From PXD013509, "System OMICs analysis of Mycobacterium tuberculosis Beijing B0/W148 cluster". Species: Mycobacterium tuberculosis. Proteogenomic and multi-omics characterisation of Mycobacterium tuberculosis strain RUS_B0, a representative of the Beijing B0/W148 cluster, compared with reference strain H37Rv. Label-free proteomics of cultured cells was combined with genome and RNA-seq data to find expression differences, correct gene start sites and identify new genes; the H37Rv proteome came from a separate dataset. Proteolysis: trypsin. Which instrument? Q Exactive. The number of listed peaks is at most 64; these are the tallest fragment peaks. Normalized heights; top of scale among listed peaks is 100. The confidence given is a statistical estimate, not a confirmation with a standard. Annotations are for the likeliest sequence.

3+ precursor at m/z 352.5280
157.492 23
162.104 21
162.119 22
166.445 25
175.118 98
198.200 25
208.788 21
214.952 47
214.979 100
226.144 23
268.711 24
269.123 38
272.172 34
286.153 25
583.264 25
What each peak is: 175.118: y1 +R, 272.172: y2 +P, 286.153: b2 +ER, 269.123: b2-NH3
Peptide call: ERPSGTRPR, probability 90%
Elemental formula: C42H74N18O14
Error: -1.0 ppm
Bond coverage: 3 of 8
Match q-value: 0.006
From protein: Small ribosomal subunit protein uS3 (rpsC, P9WH37)
Protein's organism: Mycobacterium tuberculosis
Residues whose order the peaks leave open: E1-R2, P3-R7